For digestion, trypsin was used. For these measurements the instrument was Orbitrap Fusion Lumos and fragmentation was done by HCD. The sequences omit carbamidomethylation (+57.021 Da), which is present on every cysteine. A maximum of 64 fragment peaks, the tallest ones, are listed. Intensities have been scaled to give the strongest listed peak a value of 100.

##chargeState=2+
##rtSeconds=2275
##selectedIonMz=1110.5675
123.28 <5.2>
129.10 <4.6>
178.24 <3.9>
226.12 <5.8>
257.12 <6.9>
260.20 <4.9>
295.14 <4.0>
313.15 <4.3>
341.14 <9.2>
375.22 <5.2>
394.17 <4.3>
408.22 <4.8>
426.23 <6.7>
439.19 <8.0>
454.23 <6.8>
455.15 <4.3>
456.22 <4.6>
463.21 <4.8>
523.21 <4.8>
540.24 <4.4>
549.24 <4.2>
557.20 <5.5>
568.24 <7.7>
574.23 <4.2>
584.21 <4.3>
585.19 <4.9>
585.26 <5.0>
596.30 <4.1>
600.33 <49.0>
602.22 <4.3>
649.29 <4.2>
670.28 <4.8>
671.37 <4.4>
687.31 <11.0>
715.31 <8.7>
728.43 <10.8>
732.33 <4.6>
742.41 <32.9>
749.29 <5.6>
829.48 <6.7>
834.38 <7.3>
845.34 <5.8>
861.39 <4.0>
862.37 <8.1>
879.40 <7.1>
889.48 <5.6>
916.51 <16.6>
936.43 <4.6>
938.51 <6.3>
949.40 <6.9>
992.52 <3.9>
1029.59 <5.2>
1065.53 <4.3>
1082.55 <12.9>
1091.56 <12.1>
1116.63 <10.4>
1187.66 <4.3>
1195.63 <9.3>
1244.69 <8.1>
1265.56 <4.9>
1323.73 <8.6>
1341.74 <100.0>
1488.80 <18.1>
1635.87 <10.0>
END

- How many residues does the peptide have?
  A total of 21 residues.

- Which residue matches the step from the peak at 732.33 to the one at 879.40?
  The peaks are 147.07 apart, matching phenylalanine (F) with residue mass 147.07.

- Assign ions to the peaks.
  y(2) +LK at 260.20; y(3) +D at 375.22; y(5) +PQ at 600.33; y(6) +K at 728.43; y(7) +T at 829.48; y(8) +S at 916.51; y(9) +I at 1029.59; y(10) +S at 1116.63; y(11) +A at 1187.66; y(12) +G at 1244.69; y(13) +P at 1341.74; y(13)++ at 671.37; y(14) +F at 1488.80; y(15) +F at 1635.87; b(5) at 456.22; b(6) +E at 585.26; b(7) +F at 732.33; b(8) +F at 879.40; y(1)-H2O at 129.10; y(13)-H2O at 1323.73; b(5)-NH3 at 439.19; b(6)-NH3 at 568.24; b(7)-NH3 at 715.31; b(8)-H2O at 861.39; b(8)-NH3 at 862.37; int. PQ at 226.12; int. PGAS at 313.15; int. PQD at 341.14; int. PGASI at 426.23; int. PQDL at 454.23

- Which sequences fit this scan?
  IGNGNEFFPGASISTKPQDLK
Assignment confidence: 99%

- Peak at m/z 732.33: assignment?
  m/z 732.33, ion b(7), the first 7 residues (IGNGNEF), charge 1+.

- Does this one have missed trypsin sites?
  The peptide contains none.